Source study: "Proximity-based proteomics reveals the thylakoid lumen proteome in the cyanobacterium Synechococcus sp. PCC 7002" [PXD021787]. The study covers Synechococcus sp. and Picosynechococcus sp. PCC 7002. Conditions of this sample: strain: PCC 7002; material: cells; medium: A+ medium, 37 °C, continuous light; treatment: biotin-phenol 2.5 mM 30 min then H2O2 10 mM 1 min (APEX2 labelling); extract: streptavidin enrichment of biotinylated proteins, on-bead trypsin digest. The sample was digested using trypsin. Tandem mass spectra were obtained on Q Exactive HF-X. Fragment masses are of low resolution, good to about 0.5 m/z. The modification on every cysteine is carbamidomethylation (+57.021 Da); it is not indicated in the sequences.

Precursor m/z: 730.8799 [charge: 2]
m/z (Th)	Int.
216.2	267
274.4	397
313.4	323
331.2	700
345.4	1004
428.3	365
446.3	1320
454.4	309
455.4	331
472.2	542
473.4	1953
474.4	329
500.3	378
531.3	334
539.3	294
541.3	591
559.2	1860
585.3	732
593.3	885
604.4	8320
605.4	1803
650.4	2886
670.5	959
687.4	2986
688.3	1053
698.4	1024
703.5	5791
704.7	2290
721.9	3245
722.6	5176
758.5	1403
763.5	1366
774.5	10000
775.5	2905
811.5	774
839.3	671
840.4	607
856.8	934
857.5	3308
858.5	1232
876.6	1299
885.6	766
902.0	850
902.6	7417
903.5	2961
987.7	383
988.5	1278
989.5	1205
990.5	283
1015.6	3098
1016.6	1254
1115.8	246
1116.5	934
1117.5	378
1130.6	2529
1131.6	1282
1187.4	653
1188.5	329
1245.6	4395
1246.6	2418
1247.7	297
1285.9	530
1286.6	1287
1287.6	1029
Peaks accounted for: 274.4 y2; 345.4 y3; 473.4 y4; 604.4 y5; 703.5 y6; 774.5 y7; 902.6 y8; 1015.6 y9; 1130.6 y10; 1245.6 y11; 216.2 b2; 331.2 b3; 446.3 b4; 559.2 b5; 687.4 b6; 758.5 b7; 857.5 b8; 988.5 b9; 1116.5 b10; 1286.6 b12; 455.4 y4-H2O; 885.6 y8-NH3; 313.4 b3-H2O; 428.3 b4-H2O; 541.3 b5-H2O; 670.5 b6-NH3; 839.3 b8-H2O; 531.3 a5; 721.9 prec-H2O++; 474.4 y4 iso1; 605.4 y5 iso1; 688.3 b6 iso1; 704.7 y6 iso1; 775.5 y7 iso1; 858.5 b8 iso1; 903.5 y8 iso1; 1016.6 y9 iso1; 1117.5 b10 iso1; 1131.6 y10 iso1; 1246.6 y11 iso1; 1287.6 b12 iso1
Potential peptides:
- SKDDLQAVMQAVR	high, 99%
Calculated mass: 1459.7453 Da | Precursor mass error: -0.0 ppm | Intensity explained: 80% | Bonds covered: 11 of 12 | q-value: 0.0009 | Measured neutral mass: 1459.745 Da | Order not fixed by the main ion series: S1-K2